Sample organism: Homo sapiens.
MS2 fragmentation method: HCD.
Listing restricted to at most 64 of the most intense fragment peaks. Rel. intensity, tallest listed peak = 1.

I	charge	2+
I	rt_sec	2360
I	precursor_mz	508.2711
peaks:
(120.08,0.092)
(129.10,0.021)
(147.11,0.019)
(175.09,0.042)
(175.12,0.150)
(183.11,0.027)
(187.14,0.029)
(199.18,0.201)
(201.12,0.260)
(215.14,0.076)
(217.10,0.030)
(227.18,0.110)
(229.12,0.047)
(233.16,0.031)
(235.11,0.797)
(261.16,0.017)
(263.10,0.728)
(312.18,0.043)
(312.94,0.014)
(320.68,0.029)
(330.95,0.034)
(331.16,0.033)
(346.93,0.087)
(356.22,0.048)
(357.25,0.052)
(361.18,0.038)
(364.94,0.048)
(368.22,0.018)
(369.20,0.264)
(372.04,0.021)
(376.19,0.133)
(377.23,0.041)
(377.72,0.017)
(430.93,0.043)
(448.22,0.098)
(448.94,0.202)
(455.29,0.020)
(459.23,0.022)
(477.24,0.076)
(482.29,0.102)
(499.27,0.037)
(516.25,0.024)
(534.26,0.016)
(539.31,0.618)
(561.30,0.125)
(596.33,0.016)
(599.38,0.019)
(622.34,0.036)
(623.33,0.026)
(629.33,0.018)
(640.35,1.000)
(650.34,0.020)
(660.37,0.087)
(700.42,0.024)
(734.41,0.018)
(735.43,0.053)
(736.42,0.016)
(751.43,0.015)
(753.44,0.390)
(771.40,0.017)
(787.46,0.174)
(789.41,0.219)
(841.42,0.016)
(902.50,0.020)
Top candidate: N(deam)FLTGLGHR, very strong
Mods: deamidation on N1
Calculated monoisotopic mass: 1014.5247 Da
Backbone bonds with an ion: 7 of 8
Protein: Beta-defensin 1 (DEFB1, P60022)
Residues: 23-31
Precursor neutral mass: 1014.528 Da
Stretches of unproven order: N1-F2
Explained peaks:
120.08,imm. F
175.12,y1
187.14,internal LT-CO
215.14,internal LT
233.16,internal FL-CO
235.11,a2
261.16,internal FL
263.10,b2
312.18,y2
320.68,y6^2+
368.22,y7-H2O^2+
369.20,y3
376.19,b3
459.23,b4-H2O
477.24,b4
482.29,y4
499.27,precursor-H2O^2+
516.25,b5-H2O
534.26,b5
539.31,y5
622.34,y6-H2O
623.33,y6-NH3
629.33,b6-H2O
640.35,y6
735.43,y7-H2O
736.42,y7-NH3
753.44,y7
841.42,b8